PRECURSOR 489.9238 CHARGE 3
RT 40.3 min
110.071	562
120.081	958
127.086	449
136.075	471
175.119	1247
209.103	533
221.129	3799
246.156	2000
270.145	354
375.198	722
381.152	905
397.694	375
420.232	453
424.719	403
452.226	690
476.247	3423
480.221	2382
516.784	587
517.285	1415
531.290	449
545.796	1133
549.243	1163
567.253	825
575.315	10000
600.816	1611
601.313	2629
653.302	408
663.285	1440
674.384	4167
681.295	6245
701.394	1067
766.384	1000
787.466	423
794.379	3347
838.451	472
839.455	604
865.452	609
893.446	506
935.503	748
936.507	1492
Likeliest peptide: HADGVSNLVVTEAR
Conf.: 0.99
Alternatives: none in contention
Monoisotopic mass: 1466.7478 Da
Precursor error: +1.2 ppm
Explained intensity: 69%
Bond coverage: 11 of 13
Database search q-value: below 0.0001
Measured neutral mass: 1466.750 Da
Order not shown by the fragments: H1-A2, D3-G4
Marked peaks: {"Imm-H": 110.071, "y1+": 175.119, "b2+": 209.103, "y2+": 246.156, "y3+": 375.198, "b4+": 381.152, "b8++": 397.694, "a5+": 452.226, "y4+": 476.247, "b5+": 480.221, "b6-H2O+": 549.243, "b6+": 567.253, "y5+": 575.315, "a7+": 653.302, "b7-H2O+": 663.285, "y6+": 674.384, "b7+": 681.295, "a8+": 766.384, "y7+": 787.466, "b8+": 794.379, "a9+": 865.452, "b9+": 893.446}
Likely interfering peptide: TFQGPPHGIQVER (3+), giving y4+ 531.290, y6+ 701.394, y7+ 838.451, y8+ 935.503

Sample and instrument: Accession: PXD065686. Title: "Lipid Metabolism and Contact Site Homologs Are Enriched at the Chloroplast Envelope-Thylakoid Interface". The sample derives from Lathyrus oleraceus. Recorded for this sample: material: chloroplast membrane fraction; extract: sucrose gradient membrane fraction, in-gel tryptic digest. Protease: trypsin. Acquisition instrument: Orbitrap Eclipse.